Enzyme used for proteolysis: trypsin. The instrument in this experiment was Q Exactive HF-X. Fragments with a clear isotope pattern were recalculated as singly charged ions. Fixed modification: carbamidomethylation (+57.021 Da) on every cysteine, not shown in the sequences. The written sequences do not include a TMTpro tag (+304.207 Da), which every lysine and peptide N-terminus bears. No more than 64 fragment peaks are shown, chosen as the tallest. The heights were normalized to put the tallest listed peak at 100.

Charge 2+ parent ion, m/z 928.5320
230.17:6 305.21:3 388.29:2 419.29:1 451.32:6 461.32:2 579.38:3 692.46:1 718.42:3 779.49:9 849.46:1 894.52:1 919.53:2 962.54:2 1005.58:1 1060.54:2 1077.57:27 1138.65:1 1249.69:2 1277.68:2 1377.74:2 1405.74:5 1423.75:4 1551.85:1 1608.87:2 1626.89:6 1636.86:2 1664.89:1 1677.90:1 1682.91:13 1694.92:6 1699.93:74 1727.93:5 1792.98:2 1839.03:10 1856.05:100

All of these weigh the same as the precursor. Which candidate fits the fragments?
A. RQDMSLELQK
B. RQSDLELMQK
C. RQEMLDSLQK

C, which is RQEMLDSLQK.

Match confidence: 99%
Ions assigned:
451.32 y1
579.38 y2
692.46 y3
779.49 y4
894.52 y5
1138.65 y7
461.32 b1
718.42 b3
849.46 b4
962.54 b5
1077.57 b6
1277.68 b8
1405.74 b9
1249.69 y8-H2O
1377.74 y9-H2O
1060.54 b6-NH3
919.53 parent-H2O(2+)
1856.05 parent
305.21 cleaved tag